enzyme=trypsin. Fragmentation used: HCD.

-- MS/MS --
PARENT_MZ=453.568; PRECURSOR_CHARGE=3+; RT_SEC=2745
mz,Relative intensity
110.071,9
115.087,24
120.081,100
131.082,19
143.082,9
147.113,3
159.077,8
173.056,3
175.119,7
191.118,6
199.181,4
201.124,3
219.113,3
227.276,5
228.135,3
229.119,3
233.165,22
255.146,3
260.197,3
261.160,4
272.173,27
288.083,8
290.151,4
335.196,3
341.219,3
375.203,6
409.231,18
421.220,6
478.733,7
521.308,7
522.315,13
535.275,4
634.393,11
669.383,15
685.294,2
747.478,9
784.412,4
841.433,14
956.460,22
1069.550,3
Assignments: imm. F = 120.081 | y2 = 272.173 | a2 = 115.087 | y8 = 956.460 | internal FL-CO = 233.165 | y3 = 409.231 | y5 = 669.383 | y7 = 841.433 | y4 = 522.315 | b2 = 143.082 | imm. H = 110.071 | internal DGD = 288.083 | y8++ = 478.733 | y1 = 175.119 | internal AF-CO = 191.118 | y7++ = 421.220 | y6 = 784.412 | b3 = 290.151 | y9++ = 535.275 | internal FL = 261.160 | internal DG = 173.056 | internal LD-CO = 201.124 | y5++ = 335.196 | internal AF = 219.113 | internal LD = 229.119 | y9 = 1069.550 | y2-NH3 = 255.146
Proposed peptide: AAFLDGDFLHPR 99%
PTMs: none
Molecular formula: C63H91N17O17
Termini: one end was not made by the enzyme
Order not shown by the fragments: none